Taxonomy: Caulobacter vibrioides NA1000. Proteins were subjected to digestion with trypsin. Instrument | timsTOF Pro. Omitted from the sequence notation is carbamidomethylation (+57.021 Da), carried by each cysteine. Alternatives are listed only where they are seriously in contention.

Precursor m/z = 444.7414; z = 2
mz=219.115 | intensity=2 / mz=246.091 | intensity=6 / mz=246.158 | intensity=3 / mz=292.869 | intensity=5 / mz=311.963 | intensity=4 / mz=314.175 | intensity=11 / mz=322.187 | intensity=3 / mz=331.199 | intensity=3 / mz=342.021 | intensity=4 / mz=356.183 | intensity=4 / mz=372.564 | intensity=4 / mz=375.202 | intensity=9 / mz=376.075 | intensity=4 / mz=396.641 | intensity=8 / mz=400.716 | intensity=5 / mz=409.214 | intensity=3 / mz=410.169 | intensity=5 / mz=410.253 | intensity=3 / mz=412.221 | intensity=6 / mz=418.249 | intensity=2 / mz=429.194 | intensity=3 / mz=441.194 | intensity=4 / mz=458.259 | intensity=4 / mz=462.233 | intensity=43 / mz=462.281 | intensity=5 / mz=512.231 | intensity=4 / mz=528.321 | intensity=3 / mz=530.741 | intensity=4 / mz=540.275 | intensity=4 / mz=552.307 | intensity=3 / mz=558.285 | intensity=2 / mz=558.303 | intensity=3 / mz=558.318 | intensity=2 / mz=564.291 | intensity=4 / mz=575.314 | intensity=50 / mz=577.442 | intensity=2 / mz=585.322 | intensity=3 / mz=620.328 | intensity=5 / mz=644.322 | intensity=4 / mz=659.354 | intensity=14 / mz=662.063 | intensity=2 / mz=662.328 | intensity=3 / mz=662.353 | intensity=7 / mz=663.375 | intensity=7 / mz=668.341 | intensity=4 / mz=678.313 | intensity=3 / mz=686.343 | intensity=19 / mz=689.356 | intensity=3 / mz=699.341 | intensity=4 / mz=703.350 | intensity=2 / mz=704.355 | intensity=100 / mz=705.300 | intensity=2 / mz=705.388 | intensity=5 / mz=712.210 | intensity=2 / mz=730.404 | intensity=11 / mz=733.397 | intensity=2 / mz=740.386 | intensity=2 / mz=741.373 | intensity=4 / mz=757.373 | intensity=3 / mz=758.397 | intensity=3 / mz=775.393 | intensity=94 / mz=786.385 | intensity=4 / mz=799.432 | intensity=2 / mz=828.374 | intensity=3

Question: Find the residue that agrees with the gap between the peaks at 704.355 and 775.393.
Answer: Here the gap is 71.038, a match for alanine (A) with its residue mass of 71.037.

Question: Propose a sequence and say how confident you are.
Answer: LAELSEAR, 99%

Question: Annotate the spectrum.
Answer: 246.158 = y2, 314.175 = b3, 375.202 = y3, 462.233 = y4, 558.285 = y5-17, 575.314 = y5, 686.343 = y6-18, 704.355 = y6, 757.373 = y7-18, 775.393 = y7

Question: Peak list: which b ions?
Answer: b3.